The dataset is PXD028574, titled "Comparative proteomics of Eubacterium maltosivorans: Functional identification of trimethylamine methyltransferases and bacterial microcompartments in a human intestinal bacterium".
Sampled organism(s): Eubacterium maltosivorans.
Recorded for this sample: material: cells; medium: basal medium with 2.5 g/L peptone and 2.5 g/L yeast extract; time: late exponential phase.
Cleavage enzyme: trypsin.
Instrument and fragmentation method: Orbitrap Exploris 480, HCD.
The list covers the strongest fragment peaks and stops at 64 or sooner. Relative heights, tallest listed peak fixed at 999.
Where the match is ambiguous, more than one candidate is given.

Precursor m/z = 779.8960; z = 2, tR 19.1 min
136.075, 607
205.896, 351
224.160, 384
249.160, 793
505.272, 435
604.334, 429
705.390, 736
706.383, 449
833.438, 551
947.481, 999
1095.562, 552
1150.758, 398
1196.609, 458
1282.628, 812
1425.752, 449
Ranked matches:
1. IYSTFNQTVTATGR - 90%
Modifications: none
Elemental formula: C68H107N19O23
Calculated mass: 1557.7787 Da
Share of listed intensity explained: 64%
Backbone bonds with an ion: 6 of 13
Source protein: DNA polymerase I (polA, A0A4P9CBY3)
Position in protein: 611-624
What each peak is: y5 (505.272), y6 (604.334), y7 (705.390), y8 (833.438), y9 (947.481), y12 (1282.628), a2 (249.160), immonium Y (136.075)